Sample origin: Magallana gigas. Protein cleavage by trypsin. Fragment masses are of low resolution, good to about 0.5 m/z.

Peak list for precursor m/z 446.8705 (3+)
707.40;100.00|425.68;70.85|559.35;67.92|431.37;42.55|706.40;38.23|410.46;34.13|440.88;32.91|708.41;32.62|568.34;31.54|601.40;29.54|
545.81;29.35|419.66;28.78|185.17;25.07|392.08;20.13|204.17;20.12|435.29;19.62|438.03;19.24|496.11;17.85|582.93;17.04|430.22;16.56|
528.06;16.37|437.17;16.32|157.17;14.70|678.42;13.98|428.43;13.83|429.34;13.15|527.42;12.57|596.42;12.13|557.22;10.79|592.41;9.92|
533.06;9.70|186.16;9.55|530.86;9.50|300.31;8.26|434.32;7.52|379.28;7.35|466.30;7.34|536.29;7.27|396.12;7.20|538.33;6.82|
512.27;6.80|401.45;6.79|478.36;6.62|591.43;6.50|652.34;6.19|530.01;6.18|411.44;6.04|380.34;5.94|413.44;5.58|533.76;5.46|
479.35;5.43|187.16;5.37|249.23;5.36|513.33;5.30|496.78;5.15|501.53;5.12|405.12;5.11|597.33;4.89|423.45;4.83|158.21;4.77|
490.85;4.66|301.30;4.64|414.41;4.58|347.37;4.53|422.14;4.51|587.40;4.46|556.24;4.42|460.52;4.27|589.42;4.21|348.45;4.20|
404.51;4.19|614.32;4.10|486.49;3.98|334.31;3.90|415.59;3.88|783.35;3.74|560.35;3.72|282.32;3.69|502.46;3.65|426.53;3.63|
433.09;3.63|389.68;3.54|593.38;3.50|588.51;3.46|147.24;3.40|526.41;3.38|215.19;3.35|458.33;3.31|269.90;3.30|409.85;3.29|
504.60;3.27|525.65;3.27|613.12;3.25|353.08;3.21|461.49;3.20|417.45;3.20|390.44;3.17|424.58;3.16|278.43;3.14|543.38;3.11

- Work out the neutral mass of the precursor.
  1337.590 Da, i.e. (m/z − 1.00728) × 3.

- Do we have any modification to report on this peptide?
  Yes, specifically oxidation on M1.

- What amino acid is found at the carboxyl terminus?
  Lysine (K).

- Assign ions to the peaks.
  [(204.17, "y2"), (466.30, "y4"), (652.34, "y5"), (783.35, "y6"), (496.11, "y8++"), (545.81, "y9++"), (596.42, "y10++"), (249.23, "b2"), (556.24, "b5"), (437.17, "b7++"), (568.34, "b9++"), (428.43, "b7-H2O++"), (559.35, "b9-H2O++"), (392.08, "y6++ or y10-H2O+++"), (440.88, "parent-H2O+++")]

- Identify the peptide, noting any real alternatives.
  M[Oxidation]TVAHMWFDGK (confidence 0.99)

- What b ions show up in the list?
  b2, b5, b7 and b9.

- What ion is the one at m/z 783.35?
  mz=783.35; ion=y6; description=the last 6 residues (MWFDGK), charge 1+

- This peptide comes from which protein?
  Sodium/potassium-transporting ATPase subunit alpha (CGI_10005591, K1R0L4), residues 430 to 440 (other genes whose proteins hold it: 2).